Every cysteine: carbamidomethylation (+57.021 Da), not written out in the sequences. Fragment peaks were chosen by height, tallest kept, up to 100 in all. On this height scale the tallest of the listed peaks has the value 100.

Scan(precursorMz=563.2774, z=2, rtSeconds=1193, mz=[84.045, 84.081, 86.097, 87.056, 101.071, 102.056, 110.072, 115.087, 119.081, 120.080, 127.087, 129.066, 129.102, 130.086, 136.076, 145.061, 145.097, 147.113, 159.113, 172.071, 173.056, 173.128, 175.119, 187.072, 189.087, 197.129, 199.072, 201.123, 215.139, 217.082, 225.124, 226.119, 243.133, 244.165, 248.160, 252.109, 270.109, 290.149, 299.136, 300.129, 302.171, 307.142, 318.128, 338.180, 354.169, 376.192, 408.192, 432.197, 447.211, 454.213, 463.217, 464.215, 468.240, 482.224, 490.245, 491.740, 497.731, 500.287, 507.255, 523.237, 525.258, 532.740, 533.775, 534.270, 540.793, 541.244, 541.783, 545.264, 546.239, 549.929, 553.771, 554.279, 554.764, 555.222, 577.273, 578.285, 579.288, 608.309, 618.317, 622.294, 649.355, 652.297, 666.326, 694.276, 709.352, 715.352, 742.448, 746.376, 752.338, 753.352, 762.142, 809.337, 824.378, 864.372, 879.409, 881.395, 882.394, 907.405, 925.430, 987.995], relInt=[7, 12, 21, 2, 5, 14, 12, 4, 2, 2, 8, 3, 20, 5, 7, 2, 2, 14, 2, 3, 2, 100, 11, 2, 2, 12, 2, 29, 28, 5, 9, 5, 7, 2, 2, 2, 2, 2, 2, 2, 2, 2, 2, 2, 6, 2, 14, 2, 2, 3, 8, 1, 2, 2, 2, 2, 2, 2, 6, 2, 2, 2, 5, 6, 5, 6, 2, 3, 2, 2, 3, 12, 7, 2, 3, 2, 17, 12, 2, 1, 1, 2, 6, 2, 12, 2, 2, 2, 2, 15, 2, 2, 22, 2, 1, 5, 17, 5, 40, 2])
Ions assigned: y1 at 147.113, y2 at 248.160, y3 at 408.192, y4 at 507.255, y5 at 608.309, y6 at 709.352, y7 at 824.378, y8 at 925.430, y8^2+ at 463.217, b2 at 201.123, b3 at 302.171, y1-H2O at 129.102, y1-NH3 at 130.086, y8-H2O^2+ at 454.213, a2 at 173.128, precursor-NH3^2+ at 554.764, int. TN(deam)-CO at 189.087, int. IT-H2O at 197.129, int. TN(deam)-H2O at 199.072, int. IT at 215.139, int. TN(deam) at 217.082, int. TN(deam)T at 318.128, imm(K-NH3) at 84.081, imm(L/I) at 86.097
Putative IDs:
1. SITN(deam)TTVCTK	99%
PTMs: deamidation on N4
Share of listed intensity explained: 56%
Backbone bonds with an ion: 8 of 9
Protein match: Splicing factor 1 (SF1, Q15637)
Species: Homo sapiens
Precursor neutral mass: 1124.540 Da
Order not fixed by the main ion series: S1-I2

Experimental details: Origin (species): Homo sapiens. Conditions of this sample: strain: U2OS; treatment: hydroxyurea; time: 24 h; extract: His10-SUMO-2 conjugate purification (denaturing). Proteins were subjected to digestion with trypsin. Ion dissociation was performed by HCD.